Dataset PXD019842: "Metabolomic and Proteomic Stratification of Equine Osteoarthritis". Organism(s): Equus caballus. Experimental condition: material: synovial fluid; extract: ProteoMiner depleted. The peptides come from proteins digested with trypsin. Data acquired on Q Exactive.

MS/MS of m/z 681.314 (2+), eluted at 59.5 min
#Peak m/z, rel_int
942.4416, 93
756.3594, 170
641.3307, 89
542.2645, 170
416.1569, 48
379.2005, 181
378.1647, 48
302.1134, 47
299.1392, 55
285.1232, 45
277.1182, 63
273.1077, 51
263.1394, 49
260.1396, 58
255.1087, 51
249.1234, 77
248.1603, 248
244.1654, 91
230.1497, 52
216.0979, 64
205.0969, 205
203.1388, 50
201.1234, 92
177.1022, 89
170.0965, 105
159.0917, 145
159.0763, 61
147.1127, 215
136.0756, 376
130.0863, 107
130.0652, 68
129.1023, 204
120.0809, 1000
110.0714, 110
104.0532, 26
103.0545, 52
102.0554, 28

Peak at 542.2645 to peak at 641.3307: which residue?
Taking the difference yields 99.0662, in agreement with valine (V), residue mass 99.0684.

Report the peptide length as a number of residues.
Its length is 11 residues.

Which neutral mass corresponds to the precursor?
1360.613 Da, which is the difference m/z − 1.00728 multiplied by 2.

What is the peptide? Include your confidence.
FGTNWDVYMTK
Estimated confidence: very strong, 99%
Close rivals: -

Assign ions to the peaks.
mz,ion
120.0809,imm F
136.0756,imm Y
248.1603,y2
147.1127,y1
205.0969,b2
129.1023,y1-H2O
379.2005,y3
542.2645,y4
756.3594,y6
159.0917,imm W
130.0863,y1-NH3
942.4416,y7
177.1022,a2
641.3307,y5
216.0979,int. TN
159.0763,int. GT
230.1497,y2-H2O
263.1394,int. VY
378.1647,int. DVY
416.1569,int. NWD
302.1134,int. WD
104.0532,imm M

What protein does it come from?
cytidine deaminase (CDA, F7BMU5), residues 165 to 175 (other genes whose proteins hold it: 1).

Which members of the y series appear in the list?
y1, y2, y3, y4, y5, y6 and y7.